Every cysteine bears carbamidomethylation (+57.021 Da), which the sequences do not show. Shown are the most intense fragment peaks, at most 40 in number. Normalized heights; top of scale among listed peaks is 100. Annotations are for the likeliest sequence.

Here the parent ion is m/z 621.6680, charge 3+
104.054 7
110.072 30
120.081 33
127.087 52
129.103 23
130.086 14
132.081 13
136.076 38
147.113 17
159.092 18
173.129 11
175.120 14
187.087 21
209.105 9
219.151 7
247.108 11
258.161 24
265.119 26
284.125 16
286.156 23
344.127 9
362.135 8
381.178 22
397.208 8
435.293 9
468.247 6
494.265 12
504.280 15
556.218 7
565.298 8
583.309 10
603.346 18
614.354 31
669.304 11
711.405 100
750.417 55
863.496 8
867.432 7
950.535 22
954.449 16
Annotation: {"y7": 711.405, "y6": 614.354, "H immonium": 110.072, "a2": 258.161, "b2": 286.156, "y1-H2O": 129.103, "internal PPGE": 381.178, "W immonium": 159.092, "y1": 147.113, "b8": 954.449, "internal PGE": 284.125, "y10-NH3^2": 504.280, "y1-NH3": 130.086, "internal PPGEL": 494.265, "b5-H2O": 583.309, "internal PPGELA": 565.298, "internal PGEL": 397.208, "M immonium": 104.054, "internal PGELA": 468.247}
Peptide matches:
- VWIMAHTDVVPPGELAK | highly likely
Error: +3.3 ppm
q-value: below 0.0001
Observed mass: 1861.982 Da
Order not fixed by the main ion series: V1-W2, I3-D8, P12-A16
Likely also present: EYSIFVETVR (2+, m/z 621.82): y1 175.120, y5 603.346, y6 750.417, y7 863.496, y8 950.535

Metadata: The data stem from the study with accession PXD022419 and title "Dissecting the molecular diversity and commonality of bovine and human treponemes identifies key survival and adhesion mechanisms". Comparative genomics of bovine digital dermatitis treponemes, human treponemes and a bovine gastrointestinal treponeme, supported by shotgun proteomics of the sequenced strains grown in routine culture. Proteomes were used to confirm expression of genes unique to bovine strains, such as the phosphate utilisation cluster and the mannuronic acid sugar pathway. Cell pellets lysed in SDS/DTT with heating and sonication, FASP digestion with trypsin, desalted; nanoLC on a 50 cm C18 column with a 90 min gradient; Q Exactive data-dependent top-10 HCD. Conditions of this sample: material: cell pellet. Protease for the digest: trypsin. The data come from Q Exactive.